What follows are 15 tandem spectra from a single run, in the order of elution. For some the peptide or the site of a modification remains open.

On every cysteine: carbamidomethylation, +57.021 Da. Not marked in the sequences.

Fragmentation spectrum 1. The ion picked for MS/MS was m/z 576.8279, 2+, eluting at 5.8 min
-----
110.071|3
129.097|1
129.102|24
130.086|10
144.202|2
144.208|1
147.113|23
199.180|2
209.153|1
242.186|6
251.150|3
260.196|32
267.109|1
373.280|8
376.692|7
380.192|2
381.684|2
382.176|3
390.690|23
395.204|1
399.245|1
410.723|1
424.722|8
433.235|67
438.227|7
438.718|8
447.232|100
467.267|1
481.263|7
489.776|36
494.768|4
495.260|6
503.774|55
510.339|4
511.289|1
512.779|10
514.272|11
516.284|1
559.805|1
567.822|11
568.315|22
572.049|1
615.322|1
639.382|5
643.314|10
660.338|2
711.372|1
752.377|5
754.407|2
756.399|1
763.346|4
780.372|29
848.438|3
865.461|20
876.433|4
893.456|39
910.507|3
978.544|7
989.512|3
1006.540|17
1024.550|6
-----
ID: NKRDEHLLK
Reliability: near certain, 99%
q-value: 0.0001
Measured neutral mass: 1151.641 Da
Assigned peaks:
- 110.071: imm. H
- 129.102: y1-H2O
- 130.086: y1-NH3
- 147.113: y1
- 242.186: y2-H2O
- 251.150: internal HL
- 260.196: y2
- 267.109: internal EH
- 373.280: y3
- 380.192: internal EHL
- 381.684: b6-H2O(2+)
- 382.176: b6-NH3(2+)
- 390.690: b6(2+)
- 399.245: b3
- 438.227: b7-H2O(2+)
- 438.718: b7-NH3(2+)
- 447.232: b7(2+)
- 494.768: b8-H2O(2+)
- 495.260: b8-NH3(2+)
- 503.774: b8(2+)
- 510.339: y4
- 511.289: y8-NH3(2+)
- 514.272: b4
- 567.822: precursor-H2O(2+)
- 568.315: precursor-NH3(2+)
- 615.322: a5
- 639.382: y5
- 643.314: b5
- 752.377: a6
- 754.407: y6
- 763.346: b6-NH3
- 780.372: b6
- 865.461: a7
- 876.433: b7-NH3
- 893.456: b7
- 910.507: y7
- 978.544: a8
- 989.512: b8-NH3
- 1006.540: b8

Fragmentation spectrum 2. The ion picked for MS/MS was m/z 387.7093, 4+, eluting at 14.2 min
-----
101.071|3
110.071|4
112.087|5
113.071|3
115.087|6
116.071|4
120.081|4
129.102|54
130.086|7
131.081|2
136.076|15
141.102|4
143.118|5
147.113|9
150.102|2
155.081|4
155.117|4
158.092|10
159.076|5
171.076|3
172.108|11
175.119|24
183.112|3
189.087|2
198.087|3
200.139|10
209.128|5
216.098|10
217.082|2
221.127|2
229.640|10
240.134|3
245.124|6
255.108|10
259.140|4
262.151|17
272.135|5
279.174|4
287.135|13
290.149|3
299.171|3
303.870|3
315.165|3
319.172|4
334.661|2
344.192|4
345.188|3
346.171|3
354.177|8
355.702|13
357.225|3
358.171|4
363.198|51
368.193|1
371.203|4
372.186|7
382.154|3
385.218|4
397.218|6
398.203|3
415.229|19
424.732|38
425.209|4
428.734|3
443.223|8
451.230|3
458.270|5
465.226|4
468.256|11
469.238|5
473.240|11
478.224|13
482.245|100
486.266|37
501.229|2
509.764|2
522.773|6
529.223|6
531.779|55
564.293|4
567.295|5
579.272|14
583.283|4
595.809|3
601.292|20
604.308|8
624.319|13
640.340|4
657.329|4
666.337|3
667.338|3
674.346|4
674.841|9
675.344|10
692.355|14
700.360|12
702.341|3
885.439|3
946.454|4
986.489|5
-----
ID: AKTGGAVDRLTDTSR
Reliability: very likely, 95%
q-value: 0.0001
Measured neutral mass: 1546.808 Da
Assigned peaks:
- 112.087: imm. R-NH3
- 131.081: internal TG-CO
- 158.092: y1-NH3
- 159.076: internal TG
- 171.076: internal TS-H2O
- 175.119: y1
- 183.112: b2-NH3
- 189.087: internal TS
- 198.087: internal TGG-H2O
- 200.139: b2
- 216.098: internal TGG
- 217.082: internal TD
- 245.124: y2-NH3
- 262.151: y2
- 272.135: internal DR
- 287.135: internal TGGA
- 344.192: internal KTGG
- 345.188: y3-H2O
- 346.171: y3-NH3
- 363.198: y3
- 371.203: internal VDR
- 385.218: internal DRL
- 397.218: b5-H2O
- 398.203: b5-NH3
- 415.229: b5
- 424.732: y7(2+)
- 428.734: b9(2+)
- 458.270: a6
- 468.256: b6-H2O
- 469.238: b6-NH3
- 473.240: y8-H2O(2+)
- 478.224: y4
- 482.245: y8(2+)
- 486.266: b6
- 522.773: y9-H2O(2+)
- 531.779: y9(2+)
- 567.295: y10(2+)
- 579.272: y5
- 595.809: y11(2+)
- 624.319: y12(2+)
- 674.346: y6-H2O
- 674.841: y13(2+)
- 675.344: y13(2+) 13C
- 692.355: y6
- 700.360: b8
- 946.454: y8-NH3

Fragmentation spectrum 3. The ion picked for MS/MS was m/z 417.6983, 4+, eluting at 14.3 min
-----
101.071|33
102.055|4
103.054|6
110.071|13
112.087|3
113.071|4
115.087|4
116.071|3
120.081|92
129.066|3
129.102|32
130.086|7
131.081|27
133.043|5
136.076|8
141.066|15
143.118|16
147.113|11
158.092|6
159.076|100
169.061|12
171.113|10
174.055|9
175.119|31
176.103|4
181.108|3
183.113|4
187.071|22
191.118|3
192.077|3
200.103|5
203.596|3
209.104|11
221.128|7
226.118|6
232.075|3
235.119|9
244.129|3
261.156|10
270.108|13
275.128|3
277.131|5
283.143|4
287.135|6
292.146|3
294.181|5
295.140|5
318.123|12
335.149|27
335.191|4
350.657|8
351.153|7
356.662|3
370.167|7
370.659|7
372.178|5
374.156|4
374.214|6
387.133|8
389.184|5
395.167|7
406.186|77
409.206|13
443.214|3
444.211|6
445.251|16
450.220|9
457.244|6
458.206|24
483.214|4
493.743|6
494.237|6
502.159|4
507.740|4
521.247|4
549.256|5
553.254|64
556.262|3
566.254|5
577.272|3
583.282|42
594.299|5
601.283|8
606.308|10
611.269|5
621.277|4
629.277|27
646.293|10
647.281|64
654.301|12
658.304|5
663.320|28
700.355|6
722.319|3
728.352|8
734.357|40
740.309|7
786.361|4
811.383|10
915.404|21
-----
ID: SAQPHHAGEVTFACR
Reliability: near certain, 99%
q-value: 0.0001
Measured neutral mass: 1666.764 Da
Assigned peaks:
- 101.071: imm. Q
- 102.055: imm. E
- 110.071: imm. H
- 112.087: imm. R-NH3
- 120.081: imm. F
- 129.066: internal AG
- 131.081: a2
- 133.043: imm. C(cam)
- 141.066: b2-H2O
- 158.092: y1-NH3
- 159.076: b2
- 169.061: internal GE-H2O
- 175.119: y1
- 181.108: internal HA-CO
- 187.071: internal GE
- 200.103: internal AQ
- 203.596: y3(2+)
- 209.104: internal HA
- 226.118: internal QP
- 232.075: internal AC
- 235.119: internal PH
- 270.108: b3-NH3
- 277.131: y4(2+)
- 287.135: b3
- 318.123: y2-NH3
- 335.149: y2
- 356.662: b7-NH3(2+)
- 372.178: internal PHH
- 395.167: internal HAGE
- 406.186: y3
- 443.214: internal PHHA
- 458.206: b9(2+)
- 507.740: b10(2+)
- 521.247: b5
- 549.256: b11-H2O(2+)
- 553.254: y4
- 629.277: internal PHHAGE
- 654.301: y5
- 658.304: b6
- 786.361: b8
- 915.404: b9

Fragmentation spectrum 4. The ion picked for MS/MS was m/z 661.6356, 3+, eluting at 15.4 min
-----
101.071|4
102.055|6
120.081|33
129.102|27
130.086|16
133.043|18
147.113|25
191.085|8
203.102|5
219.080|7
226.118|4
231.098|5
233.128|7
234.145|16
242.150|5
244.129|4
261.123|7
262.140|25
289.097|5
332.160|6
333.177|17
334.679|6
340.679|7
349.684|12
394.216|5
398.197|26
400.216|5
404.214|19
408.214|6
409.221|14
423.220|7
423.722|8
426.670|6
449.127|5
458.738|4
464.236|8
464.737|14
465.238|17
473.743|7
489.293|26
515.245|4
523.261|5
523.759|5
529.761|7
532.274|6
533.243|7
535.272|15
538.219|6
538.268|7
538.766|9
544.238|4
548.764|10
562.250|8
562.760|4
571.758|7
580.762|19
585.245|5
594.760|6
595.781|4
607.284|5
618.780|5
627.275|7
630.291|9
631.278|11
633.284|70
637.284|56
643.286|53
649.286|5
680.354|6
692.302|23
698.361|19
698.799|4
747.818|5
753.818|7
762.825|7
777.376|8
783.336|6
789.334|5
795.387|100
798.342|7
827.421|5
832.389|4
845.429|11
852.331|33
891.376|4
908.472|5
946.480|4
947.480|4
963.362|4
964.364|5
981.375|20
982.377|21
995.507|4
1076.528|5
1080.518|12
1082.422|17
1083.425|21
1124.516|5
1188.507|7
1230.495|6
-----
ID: M[Oxidation]ATHQKDCSLPYATESK
Reliability: near certain, 99%
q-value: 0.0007
Measured neutral mass: 1981.885 Da
Assigned peaks:
- 101.071: imm. Q
- 102.055: imm. E
- 129.102: y1-H2O
- 130.086: y1-NH3
- 133.043: imm. C(cam)
- 147.113: y1
- 191.085: a2
- 219.080: b2
- 234.145: y2
- 332.160: internal PYA
- 398.197: y7(2+)
- 464.236: y4
- 535.272: y5
- 538.219: b9(2+)
- 562.250: internal PYATE
- 585.245: b5
- 594.760: b10(2+)
- 627.275: y11-NH3(2+)
- 643.286: b11(2+)
- 649.286: internal PYATES
- 777.376: y7-H2O
- 795.387: y7
- 832.389: y14(2+)
- 908.472: y8
- 995.507: y9
- 1124.516: b10-CH4SO
- 1188.507: b10

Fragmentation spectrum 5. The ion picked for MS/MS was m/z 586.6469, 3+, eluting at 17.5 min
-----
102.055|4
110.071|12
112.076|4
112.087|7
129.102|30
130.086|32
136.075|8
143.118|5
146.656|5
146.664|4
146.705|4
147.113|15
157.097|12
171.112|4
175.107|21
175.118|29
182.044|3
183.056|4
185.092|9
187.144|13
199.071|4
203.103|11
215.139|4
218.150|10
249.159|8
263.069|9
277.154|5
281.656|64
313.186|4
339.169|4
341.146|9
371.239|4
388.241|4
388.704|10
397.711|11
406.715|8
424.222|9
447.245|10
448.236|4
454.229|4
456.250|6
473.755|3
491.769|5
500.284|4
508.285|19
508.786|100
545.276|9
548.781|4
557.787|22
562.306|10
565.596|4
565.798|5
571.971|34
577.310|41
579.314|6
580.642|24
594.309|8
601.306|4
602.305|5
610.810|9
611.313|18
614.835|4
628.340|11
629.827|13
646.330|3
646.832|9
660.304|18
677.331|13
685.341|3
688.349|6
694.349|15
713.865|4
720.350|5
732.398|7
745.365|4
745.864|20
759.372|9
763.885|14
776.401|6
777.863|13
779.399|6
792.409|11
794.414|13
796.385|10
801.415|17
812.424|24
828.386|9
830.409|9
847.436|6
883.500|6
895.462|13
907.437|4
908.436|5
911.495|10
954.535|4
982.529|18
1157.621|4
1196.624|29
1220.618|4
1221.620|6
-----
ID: TLREAGPSVAVDSSGRR
Reliability: near certain, 99%
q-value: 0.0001
Measured neutral mass: 1756.919 Da
Assigned peaks:
- 102.055: imm. E
- 112.087: imm. R-NH3
- 143.118: internal VA-CO
- 157.097: internal PS-CO
- 171.112: internal VA
- 175.118: y1
- 185.092: internal PS
- 187.144: a2
- 215.139: b2
- 277.154: b5-H2O(2+)
- 281.656: y5(2+)
- 339.169: y6(2+)
- 371.239: b3
- 388.241: y3
- 388.704: y7(2+)
- 397.711: b8-H2O(2+)
- 406.715: b8(2+)
- 424.222: y8(2+)
- 447.245: b9-H2O(2+)
- 456.250: b9(2+)
- 473.755: y9(2+)
- 491.769: b10(2+)
- 500.284: b4
- 545.276: y5-NH3
- 562.306: y5
- 565.798: y11(2+)
- 580.642: precursor-H2O(3+)
- 594.309: y12(2+)
- 611.313: b6-NH3
- 628.340: b6
- 629.827: y13(2+)
- 660.304: y6-NH3
- 677.331: y6
- 685.341: y14-H2O(2+)
- 694.349: y14(2+)
- 759.372: y7-NH3
- 763.885: y15-NH3(2+)
- 776.401: y7
- 792.409: b16(2+)
- 794.414: b8-H2O
- 812.424: b8
- 830.409: y8-NH3
- 847.436: y8
- 883.500: a9
- 911.495: b9
- 954.535: a10
- 982.529: b10
- 1196.624: b12

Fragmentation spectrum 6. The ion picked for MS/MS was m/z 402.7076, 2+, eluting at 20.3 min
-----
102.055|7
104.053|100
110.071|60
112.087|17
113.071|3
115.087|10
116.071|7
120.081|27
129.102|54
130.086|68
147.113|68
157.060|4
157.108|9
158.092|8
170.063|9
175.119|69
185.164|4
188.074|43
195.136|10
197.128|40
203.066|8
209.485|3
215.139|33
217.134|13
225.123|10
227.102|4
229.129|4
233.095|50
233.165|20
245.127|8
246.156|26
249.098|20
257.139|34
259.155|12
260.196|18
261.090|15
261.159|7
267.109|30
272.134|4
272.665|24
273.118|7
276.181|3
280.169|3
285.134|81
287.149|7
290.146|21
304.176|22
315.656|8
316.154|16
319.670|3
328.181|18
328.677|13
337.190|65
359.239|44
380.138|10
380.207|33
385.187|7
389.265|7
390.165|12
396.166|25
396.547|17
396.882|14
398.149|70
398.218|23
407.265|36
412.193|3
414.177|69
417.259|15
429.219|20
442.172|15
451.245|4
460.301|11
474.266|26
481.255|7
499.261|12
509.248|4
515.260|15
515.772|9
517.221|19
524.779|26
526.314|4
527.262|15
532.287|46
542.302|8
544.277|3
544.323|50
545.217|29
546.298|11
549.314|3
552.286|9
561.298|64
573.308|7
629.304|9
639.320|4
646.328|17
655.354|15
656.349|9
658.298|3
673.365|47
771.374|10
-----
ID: no reliable match
Measured neutral mass: 803.401 Da

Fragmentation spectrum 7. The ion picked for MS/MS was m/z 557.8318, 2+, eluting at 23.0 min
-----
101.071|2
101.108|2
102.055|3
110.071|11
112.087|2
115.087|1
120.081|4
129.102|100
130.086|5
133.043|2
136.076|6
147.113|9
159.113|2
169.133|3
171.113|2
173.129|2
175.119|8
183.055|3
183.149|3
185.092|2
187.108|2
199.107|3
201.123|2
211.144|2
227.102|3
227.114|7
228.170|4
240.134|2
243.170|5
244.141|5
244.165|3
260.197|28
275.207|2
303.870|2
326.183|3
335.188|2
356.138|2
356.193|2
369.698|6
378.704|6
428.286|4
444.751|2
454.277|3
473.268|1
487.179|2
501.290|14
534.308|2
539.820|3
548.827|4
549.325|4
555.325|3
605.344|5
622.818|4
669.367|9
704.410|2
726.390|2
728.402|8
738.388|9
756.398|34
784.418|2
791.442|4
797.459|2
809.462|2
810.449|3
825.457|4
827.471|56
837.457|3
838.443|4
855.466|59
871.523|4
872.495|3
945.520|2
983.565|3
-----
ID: SRPLTNSVKL
Reliability: near certain, 99%
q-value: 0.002
Measured neutral mass: 1113.649 Da
Assigned peaks:
- 101.108: imm. K
- 112.087: imm. R-NH3
- 227.114: b2-NH3
- 243.170: y2-NH3
- 244.141: b2
- 260.197: y2
- 326.183: b6-H2O(2+)
- 335.188: b6(2+)
- 369.698: b7-H2O(2+)
- 378.704: b7(2+)
- 428.286: y4-H2O
- 454.277: b4
- 548.827: precursor-H2O(2+)
- 549.325: precursor-H2O(2+) 13C
- 555.325: b5
- 669.367: b6
- 728.402: a7
- 738.388: b7-H2O
- 756.398: b7
- 827.471: a8
- 837.457: b8-H2O
- 838.443: b8-NH3
- 855.466: b8
- 871.523: y8
- 983.565: b9

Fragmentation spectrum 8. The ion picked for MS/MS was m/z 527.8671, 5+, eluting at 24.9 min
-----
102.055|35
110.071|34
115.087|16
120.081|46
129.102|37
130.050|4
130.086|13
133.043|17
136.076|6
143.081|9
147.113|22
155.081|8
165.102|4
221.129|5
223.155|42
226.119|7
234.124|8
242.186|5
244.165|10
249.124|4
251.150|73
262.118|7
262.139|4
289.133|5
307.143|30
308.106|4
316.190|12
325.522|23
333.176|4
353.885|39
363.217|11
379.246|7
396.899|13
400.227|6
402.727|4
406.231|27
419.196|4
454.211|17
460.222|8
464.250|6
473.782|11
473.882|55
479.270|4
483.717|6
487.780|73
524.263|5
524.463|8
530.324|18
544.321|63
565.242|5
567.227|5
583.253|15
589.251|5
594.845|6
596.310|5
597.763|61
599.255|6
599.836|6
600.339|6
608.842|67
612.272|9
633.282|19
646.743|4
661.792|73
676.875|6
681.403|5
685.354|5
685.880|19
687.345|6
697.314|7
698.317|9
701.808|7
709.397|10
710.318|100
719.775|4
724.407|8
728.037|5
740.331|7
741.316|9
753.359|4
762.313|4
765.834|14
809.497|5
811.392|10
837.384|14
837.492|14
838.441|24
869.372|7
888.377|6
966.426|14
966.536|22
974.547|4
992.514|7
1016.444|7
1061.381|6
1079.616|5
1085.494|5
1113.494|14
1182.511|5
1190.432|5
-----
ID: HLKPGDRVAIEPGAPRENDEFCK
Reliability: near certain, 99%
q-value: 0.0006
Measured neutral mass: 2634.299 Da
Assigned peaks:
- 102.055: imm. E
- 110.071: imm. H
- 120.081: imm. F
- 129.102: y1-H2O
- 130.086: y1-NH3
- 133.043: imm. C(cam)
- 147.113: y1
- 155.081: internal PG
- 223.155: a2
- 226.119: internal PGA
- 242.186: internal LK
- 251.150: b2
- 289.133: y2-H2O
- 307.143: y2
- 308.106: internal FC
- 325.522: b9(3+)
- 363.217: b10(3+)
- 379.246: b3
- 402.727: b7(2+)
- 406.231: b11(3+)
- 454.211: y3
- 473.882: y12(3+)
- 479.270: b9-NH3(2+)
- 487.780: b9(2+)
- 524.263: precursor-H2O(5+)
- 524.463: precursor-NH3(5+)
- 544.321: b10(2+)
- 565.242: y4-H2O
- 583.253: y4
- 589.251: y9-NH3(2+)
- 596.310: internal PGDRVA
- 597.763: y9(2+)
- 599.836: b11-H2O(2+)
- 600.339: b11-H2O(2+) 13C
- 608.842: b11(2+)
- 612.272: internal PREND
- 633.282: y10(2+)
- 661.792: y11(2+)
- 676.875: b13-H2O(2+)
- 685.880: b13(2+)
- 701.808: y12-NH3(2+)
- 710.318: y12(2+)
- 728.037: b20(3+)
- 741.316: internal PRENDE
- 765.834: y13-H2O(2+)
- 974.547: b9

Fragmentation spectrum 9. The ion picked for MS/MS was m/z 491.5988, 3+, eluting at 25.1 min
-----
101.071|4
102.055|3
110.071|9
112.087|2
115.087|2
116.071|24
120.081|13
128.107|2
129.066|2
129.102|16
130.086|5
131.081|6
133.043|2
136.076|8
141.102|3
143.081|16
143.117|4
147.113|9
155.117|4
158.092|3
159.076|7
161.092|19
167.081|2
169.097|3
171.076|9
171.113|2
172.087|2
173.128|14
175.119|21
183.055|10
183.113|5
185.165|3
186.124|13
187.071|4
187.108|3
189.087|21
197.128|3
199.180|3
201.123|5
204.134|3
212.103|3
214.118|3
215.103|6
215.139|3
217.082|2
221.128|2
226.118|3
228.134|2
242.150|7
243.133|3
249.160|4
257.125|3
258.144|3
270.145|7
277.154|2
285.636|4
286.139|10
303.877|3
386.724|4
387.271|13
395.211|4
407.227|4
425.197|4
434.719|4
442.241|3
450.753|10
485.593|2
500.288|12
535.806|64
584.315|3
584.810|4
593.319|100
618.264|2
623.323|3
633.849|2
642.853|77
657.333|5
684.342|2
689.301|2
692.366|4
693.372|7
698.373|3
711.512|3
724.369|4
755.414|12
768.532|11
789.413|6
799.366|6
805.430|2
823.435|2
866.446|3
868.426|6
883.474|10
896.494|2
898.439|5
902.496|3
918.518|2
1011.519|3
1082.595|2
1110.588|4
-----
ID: STVDAVQGGRDVLR
Reliability: near certain, 99%
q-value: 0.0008
Measured neutral mass: 1471.775 Da
Assigned peaks:
- 101.071: imm. Q
- 112.087: imm. R-NH3
- 143.117: internal AV-CO
- 158.092: y1-NH3
- 159.076: internal DA-CO
- 161.092: a2
- 171.076: b2-H2O
- 171.113: internal AV
- 173.128: internal TV-CO
- 175.119: y1
- 183.113: internal TV-H2O
- 187.071: internal DA
- 187.108: internal VD-CO
- 189.087: b2
- 201.123: internal TV
- 215.103: internal VD
- 228.134: internal VQ
- 270.145: b3-H2O
- 286.139: internal VDA
- 386.724: y7(2+)
- 387.271: y3
- 442.241: y8-NH3(2+)
- 450.753: y8(2+)
- 485.593: precursor-H2O(3+)
- 500.288: y9(2+)
- 535.806: y10(2+)
- 584.315: y11-H2O(2+)
- 584.810: y11-NH3(2+)
- 593.319: y11(2+)
- 633.849: y12-H2O(2+)
- 642.853: y12(2+)
- 693.372: y13(2+)
- 755.414: y7-NH3
- 883.474: y8-NH3

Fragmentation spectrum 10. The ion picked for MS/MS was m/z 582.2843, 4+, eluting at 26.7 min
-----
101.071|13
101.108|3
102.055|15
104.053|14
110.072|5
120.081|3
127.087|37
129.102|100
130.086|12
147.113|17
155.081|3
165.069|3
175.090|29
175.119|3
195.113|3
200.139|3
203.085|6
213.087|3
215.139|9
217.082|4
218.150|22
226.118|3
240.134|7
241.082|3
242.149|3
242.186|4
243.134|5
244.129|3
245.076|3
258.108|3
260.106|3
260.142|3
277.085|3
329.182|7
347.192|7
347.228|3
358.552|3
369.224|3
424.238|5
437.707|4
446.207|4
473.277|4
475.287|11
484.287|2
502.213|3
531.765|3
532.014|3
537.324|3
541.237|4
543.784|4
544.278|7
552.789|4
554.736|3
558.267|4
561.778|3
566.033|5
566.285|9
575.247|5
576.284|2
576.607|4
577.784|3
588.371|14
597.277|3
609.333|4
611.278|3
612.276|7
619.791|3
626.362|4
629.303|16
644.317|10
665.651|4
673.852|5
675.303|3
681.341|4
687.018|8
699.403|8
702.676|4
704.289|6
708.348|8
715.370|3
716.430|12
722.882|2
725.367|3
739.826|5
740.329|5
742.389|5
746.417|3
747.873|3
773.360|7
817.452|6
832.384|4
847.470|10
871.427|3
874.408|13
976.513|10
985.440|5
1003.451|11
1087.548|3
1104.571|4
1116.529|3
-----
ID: none found
Measured neutral mass: 2325.108 Da

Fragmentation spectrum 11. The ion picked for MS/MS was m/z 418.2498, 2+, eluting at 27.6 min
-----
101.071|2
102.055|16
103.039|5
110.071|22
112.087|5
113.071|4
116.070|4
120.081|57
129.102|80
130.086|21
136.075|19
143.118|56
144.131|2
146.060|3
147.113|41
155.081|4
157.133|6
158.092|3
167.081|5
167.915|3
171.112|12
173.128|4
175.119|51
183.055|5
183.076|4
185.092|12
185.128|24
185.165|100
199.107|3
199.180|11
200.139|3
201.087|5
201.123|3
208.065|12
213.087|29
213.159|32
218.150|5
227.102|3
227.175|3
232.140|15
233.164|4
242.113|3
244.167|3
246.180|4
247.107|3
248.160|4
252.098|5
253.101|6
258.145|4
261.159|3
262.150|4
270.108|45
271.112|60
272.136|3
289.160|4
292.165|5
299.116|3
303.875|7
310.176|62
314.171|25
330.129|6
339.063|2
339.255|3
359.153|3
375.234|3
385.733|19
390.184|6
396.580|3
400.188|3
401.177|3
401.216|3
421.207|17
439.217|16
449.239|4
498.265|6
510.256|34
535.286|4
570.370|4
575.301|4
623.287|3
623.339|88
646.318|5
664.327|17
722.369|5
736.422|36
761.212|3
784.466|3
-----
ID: VLLAEYK
Reliability: very likely, 95%
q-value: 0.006
Measured neutral mass: 834.485 Da
Assigned peaks:
- 102.055: imm. E
- 129.102: y1-H2O
- 130.086: y1-NH3
- 136.075: imm. Y
- 147.113: y1
- 185.165: a2
- 213.159: b2
- 292.165: y2-H2O
- 310.176: y2
- 314.171: internal LAE
- 421.207: y3-H2O
- 439.217: y3
- 510.256: y4
- 623.339: y5
- 736.422: y6

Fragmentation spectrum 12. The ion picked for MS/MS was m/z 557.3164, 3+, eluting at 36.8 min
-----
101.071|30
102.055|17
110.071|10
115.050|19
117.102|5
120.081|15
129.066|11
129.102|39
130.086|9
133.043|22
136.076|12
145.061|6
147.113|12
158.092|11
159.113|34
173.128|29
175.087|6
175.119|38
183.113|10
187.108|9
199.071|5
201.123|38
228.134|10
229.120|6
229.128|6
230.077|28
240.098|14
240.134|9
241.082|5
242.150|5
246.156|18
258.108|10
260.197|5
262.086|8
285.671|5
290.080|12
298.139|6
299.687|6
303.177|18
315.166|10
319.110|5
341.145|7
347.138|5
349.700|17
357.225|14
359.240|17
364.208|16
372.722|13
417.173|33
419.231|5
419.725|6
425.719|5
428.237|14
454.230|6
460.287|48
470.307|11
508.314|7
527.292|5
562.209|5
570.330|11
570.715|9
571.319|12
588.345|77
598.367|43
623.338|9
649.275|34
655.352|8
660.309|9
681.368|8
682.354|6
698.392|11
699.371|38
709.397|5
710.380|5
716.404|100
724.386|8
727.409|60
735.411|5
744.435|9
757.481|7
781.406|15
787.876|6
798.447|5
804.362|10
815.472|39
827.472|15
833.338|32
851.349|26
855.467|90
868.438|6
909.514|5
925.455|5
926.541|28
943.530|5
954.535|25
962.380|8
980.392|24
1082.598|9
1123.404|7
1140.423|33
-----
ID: SLRIQEQVQQTLAR
Reliability: near certain, 99%
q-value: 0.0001
Measured neutral mass: 1668.927 Da
Assigned peaks:
- 101.071: imm. Q
- 102.055: imm. E
- 158.092: y1-NH3
- 173.128: a2
- 175.119: y1
- 183.113: b2-H2O
- 201.123: b2
- 228.134: internal QV
- 229.128: y2-NH3
- 240.098: internal QE-H2O
- 242.150: internal IQ
- 246.156: y2
- 258.108: internal QE
- 285.671: y5-H2O(2+)
- 299.687: b5(2+)
- 349.700: y6-H2O(2+)
- 357.225: b3
- 359.240: y3
- 364.208: b6(2+)
- 419.231: b7-H2O(2+)
- 419.725: b7-NH3(2+)
- 428.237: b7(2+)
- 460.287: y4
- 470.307: b4
- 527.292: internal RIQE
- 570.330: y5-H2O
- 571.319: y5-NH3
- 588.345: y5
- 598.367: b5
- 698.392: y6-H2O
- 699.371: y6-NH3
- 709.397: b6-H2O
- 710.380: b6-NH3
- 716.404: y6
- 727.409: b6
- 735.411: y12(2+)
- 798.447: y7-NH3
- 815.472: y7
- 827.472: a7
- 855.467: b7
- 926.541: a8
- 943.530: y8
- 954.535: b8
- 1082.598: b9

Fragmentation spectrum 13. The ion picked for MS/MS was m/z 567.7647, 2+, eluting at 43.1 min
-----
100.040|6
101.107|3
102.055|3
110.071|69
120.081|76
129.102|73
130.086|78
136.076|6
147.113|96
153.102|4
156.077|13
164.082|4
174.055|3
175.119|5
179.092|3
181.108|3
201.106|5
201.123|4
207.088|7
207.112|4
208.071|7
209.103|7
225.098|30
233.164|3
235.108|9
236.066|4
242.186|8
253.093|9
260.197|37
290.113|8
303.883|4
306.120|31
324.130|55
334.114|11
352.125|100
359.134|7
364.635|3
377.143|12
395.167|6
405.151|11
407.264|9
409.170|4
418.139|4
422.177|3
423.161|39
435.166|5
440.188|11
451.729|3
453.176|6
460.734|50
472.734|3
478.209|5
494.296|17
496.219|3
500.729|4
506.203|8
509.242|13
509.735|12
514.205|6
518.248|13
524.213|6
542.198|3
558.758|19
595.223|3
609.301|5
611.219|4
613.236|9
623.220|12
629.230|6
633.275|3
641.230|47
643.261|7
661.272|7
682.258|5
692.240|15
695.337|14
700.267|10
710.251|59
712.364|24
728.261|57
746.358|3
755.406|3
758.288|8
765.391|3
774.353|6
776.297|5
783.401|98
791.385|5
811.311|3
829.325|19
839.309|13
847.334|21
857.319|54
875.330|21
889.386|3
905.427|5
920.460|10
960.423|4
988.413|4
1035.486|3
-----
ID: no reliable match
Measured neutral mass: 1133.515 Da

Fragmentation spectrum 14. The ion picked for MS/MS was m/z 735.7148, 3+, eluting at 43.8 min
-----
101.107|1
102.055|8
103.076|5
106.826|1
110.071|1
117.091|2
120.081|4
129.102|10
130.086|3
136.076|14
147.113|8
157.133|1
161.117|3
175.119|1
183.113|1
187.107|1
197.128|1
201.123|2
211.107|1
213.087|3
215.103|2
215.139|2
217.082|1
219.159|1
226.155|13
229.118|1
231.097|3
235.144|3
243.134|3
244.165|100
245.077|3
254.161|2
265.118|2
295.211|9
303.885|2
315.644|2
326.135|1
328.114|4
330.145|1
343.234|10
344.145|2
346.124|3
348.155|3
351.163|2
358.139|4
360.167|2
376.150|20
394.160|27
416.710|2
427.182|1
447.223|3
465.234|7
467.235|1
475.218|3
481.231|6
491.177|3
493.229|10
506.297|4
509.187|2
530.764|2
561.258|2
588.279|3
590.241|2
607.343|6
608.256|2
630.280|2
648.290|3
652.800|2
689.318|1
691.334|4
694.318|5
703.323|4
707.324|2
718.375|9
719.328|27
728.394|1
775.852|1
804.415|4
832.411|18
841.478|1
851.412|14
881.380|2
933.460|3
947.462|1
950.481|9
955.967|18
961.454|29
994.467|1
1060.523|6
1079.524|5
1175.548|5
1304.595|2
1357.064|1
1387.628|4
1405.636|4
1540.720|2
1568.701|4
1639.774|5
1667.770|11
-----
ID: unknown
Measured neutral mass: 2204.123 Da

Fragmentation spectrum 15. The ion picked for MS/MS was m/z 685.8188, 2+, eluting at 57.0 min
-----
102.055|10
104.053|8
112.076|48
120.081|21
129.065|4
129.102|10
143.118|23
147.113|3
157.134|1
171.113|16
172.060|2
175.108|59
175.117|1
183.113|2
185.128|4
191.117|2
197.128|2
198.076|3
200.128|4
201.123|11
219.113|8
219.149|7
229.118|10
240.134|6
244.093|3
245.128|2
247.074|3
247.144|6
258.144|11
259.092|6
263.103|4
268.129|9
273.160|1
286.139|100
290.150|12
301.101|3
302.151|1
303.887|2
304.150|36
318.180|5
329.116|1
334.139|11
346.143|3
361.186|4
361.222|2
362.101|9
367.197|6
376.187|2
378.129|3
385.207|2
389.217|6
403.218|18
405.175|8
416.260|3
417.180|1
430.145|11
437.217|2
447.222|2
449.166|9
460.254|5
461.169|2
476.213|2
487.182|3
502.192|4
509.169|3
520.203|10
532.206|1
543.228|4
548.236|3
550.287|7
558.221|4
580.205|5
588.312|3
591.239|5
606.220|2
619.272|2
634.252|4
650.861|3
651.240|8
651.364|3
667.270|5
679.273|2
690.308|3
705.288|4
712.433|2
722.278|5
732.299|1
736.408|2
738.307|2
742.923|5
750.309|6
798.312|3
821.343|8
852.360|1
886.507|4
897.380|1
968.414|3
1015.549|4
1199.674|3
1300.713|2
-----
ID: no peptide assigned
Measured neutral mass: 1369.623 Da

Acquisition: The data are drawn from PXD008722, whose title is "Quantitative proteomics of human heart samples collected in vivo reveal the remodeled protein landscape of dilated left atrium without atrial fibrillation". The material is from Homo sapiens. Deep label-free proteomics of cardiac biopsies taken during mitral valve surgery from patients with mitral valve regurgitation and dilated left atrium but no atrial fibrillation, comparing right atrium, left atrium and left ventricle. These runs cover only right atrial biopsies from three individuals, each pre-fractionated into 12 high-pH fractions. The sample: material: right atrium biopsy; clinical group: mitral valve regurgitation; fraction: 2. The proteins were cleaved with trypsin. Instrument: Q Exactive, HCD.